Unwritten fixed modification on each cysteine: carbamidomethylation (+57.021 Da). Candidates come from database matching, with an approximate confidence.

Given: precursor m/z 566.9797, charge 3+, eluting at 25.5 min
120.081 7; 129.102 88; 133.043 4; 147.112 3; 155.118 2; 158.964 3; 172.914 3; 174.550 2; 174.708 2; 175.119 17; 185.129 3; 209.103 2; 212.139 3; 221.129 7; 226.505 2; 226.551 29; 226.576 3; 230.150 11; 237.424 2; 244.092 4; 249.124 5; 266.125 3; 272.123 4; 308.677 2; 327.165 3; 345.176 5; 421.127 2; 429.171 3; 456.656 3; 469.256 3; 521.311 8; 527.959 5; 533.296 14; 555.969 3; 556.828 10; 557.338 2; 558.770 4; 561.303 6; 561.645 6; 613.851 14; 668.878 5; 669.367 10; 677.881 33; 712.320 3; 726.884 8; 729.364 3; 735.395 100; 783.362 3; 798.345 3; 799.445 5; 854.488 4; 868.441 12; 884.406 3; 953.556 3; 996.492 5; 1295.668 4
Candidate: TKDQNAAVVQEALRR
Assignment confidence: 0.99
Cleavages seen: 7 of 14
From protein: 60S ribosomal protein L10 (DAEQUDRAFT_732356, A0A165LNC9)
Residues whose order the peaks leave open: A7-R14
Peaks accounted for:
120.081 7 "unknown"; 129.102 88 "unknown"; 133.043 4 "unknown"; 147.112 3 "unknown"; 155.118 2 "unknown"; 158.964 3 "unknown"; 172.914 3 "unknown"; 174.550 2 "unknown"; 174.708 2 "unknown"; 175.119 17 "y1+"; 185.129 3 "internal AL"; 209.103 2 "unknown"; 212.139 3 "b2-H2O+"; 221.129 7 "unknown"; 226.505 2 "unknown"; 226.551 29 "unknown"; 226.576 3 "unknown"; 230.150 11 "b2+"; 237.424 2 "unknown"; 244.092 4 "internal DQ"; 249.124 5 "unknown"; 266.125 3 "unknown"; 272.123 4 "unknown"; 308.677 2 "unknown"; 327.165 3 "b3-H2O+"; 345.176 5 "b3+"; 421.127 2 "unknown"; 429.171 3 "internal DQNA"; 456.656 3 "unknown"; 469.256 3 "unknown"; 521.311 8 "y9++"; 527.959 5 "unknown"; 533.296 14 "y14+++"; 555.969 3 "unknown"; 556.828 10 "y10++"; 557.338 2 "unknown"; 558.770 4 "unknown"; 561.303 6 "p-NH3+++"; 561.645 6 "unknown"; 613.851 14 "y11++"; 668.878 5 "y12-H2O++"; 669.367 10 "y12-NH3++"; 677.881 33 "y12++"; 712.320 3 "b7-NH3+"; 726.884 8 "y13-NH3++"; 729.364 3 "unknown"; 735.395 100 "y13++"; 783.362 3 "unknown"; 798.345 3 "unknown"; 799.445 5 "y14++"; 854.488 4 "y7-NH3+"; 868.441 12 "unknown"; 884.406 3 "unknown"; 953.556 3 "y8-NH3+"; 996.492 5 "unknown"; 1295.668 4 "unknown"

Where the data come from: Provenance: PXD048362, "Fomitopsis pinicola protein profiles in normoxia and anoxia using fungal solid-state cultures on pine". Organism: Fomitopsis pinicola. Digestion of the proteins employed trypsin. Acquisition was done on Orbitrap Exploris 480.